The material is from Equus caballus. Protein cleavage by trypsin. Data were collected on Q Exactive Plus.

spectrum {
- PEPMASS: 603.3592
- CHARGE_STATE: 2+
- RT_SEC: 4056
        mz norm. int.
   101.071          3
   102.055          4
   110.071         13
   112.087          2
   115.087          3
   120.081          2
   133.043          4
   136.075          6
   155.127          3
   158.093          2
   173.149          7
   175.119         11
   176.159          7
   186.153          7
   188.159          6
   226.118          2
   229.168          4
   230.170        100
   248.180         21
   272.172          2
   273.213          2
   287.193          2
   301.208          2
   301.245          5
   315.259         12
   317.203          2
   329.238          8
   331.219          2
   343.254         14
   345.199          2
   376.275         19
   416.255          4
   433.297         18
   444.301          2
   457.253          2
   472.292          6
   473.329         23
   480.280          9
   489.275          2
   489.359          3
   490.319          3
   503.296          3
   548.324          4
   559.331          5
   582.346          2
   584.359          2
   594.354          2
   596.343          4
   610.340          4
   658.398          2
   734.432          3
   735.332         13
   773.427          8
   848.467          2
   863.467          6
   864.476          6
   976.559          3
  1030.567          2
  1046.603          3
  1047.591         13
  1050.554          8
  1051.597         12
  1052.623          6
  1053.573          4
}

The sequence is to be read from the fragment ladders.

Precursor at m/z 603.3592 and 2+, hence neutral mass 1204.704 Da.

Take water plus a proton (19.018) as the start and read the y series from the C-terminus:
y1 376.275: +357.257 = K(+229.16)
y2 433.297: +57.022 = G
y3 548.324: +115.027 = D
y5 734.432: +186.108 = a gap, perhaps S + V
y6 863.467: +129.035 = E
From the last y ion to the intact peptide (MH+): 342.24 = L/I with the terminal +229.16

b ladder (N-terminus first), start = proton (1.007):
b1 343.254: +342.247 = L/I with the terminal +229.16
b2 472.292: +129.038 = E
b3 559.331: +87.039 = S
b4 658.398: +99.067 = V
b5 773.427: +115.029 = D
End of the b ladder to MH+ - H2O: 414.27 = a gap, perhaps G + K(+229.16)

Calculated mass 1204.707 Da; matched peptide [+229.1629]-IESVDGK[+229.1629]. Telling L from I takes more than these masses.

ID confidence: 0.99
Fragment ions: 230.170 = tag ion, 376.275 = y1, 433.297 = y2, 343.254 = b1, 315.259 = a1, 773.427 = b5, 864.476 = y6 isotope, 472.292 = b2, 863.467 = y6, 559.331 = b3, 548.324 = y3, 102.055 = imm(E), 734.432 = y5, 658.398 = b4, 594.354 = prec-H2O++, 444.301 = a2